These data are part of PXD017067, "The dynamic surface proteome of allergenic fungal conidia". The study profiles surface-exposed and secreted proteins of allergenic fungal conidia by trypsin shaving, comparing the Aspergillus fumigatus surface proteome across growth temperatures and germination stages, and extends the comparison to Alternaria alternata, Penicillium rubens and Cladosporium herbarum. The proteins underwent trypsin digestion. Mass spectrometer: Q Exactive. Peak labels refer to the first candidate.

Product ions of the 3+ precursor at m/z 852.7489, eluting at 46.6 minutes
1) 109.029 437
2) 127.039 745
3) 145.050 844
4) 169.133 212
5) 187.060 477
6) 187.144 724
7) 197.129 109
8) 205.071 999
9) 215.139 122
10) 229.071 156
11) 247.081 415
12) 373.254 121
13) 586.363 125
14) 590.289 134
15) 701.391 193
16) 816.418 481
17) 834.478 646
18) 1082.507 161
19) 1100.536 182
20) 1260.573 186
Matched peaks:
373.254,y3 +VVR
586.363,y5 +NV
701.391,y6 +D
816.418,y7 +D
1260.573,y11
215.139,b2 +TI
1100.536,b10
197.129,b2-H2O
590.289,b11-H2O++
187.144,a2
Peptide call: TIGNYVHESVPVSNNEDDNVVVR (0.90)
Formula: C108H170N32O40
Error: -0.1 ppm
Share of listed intensity explained: 32%
Backbone bonds with an ion: 7 of 22